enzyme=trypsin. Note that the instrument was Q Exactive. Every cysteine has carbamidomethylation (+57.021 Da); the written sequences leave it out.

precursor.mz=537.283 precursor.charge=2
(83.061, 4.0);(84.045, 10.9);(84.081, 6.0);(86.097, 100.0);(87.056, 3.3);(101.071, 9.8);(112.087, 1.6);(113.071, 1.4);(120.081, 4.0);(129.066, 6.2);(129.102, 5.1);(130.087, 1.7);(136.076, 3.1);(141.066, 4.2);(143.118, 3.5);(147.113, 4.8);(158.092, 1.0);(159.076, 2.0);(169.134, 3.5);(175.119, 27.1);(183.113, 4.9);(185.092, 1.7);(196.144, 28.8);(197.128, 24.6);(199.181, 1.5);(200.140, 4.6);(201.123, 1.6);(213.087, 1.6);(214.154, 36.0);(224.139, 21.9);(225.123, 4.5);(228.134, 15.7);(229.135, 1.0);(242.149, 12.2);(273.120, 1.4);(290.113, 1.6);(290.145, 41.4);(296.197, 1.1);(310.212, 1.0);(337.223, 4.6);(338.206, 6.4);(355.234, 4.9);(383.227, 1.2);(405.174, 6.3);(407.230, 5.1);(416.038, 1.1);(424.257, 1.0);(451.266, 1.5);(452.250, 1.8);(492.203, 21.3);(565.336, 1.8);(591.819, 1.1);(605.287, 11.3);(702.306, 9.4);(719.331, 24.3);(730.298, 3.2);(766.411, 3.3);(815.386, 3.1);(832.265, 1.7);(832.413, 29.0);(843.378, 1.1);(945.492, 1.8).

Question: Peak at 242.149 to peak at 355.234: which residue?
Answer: The gap is 113.085, which matches leucine or isoleucine (L/I), residue mass 113.084.

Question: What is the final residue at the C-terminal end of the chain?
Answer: R, that is, arginine.

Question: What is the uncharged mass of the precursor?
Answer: A neutral mass of 1072.551 Da follows from (m/z − 1.00728) × 2.

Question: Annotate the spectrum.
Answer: 175.119 is y1, 290.145 is y2, 405.174 is y3, 492.203 is y4, 605.287 is y5, 719.331 is y6, 832.413 is y7, 945.492 is y8, 242.149 is b2, 355.234 is b3, 158.092 is y1-NH3, 273.120 is y2-NH3, 702.306 is y6-NH3, 815.386 is y7-NH3, 224.139 is b2-H2O, 225.123 is b2-NH3, 337.223 is b3-H2O, 338.206 is b3-NH3, 451.266 is b4-H2O, 452.250 is b4-NH3, 565.336 is b5-NH3, 766.411 is b7-H2O, 101.071 is a1, 214.154 is a2, 183.113 is int. LS-H2O, 200.140 is int. LN-CO, 201.123 is int. LS, 228.134 is int. LN, 84.045 is Imm-Q-NH3, 86.097 is Imm-L/I, 87.056 is Imm-N, 112.087 is Imm-R-NH3

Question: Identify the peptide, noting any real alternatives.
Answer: QLLNLSDDR
Confidence in the match: secure

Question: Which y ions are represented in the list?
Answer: y1, y2, y3, y4, y5, y6, y7 and y8.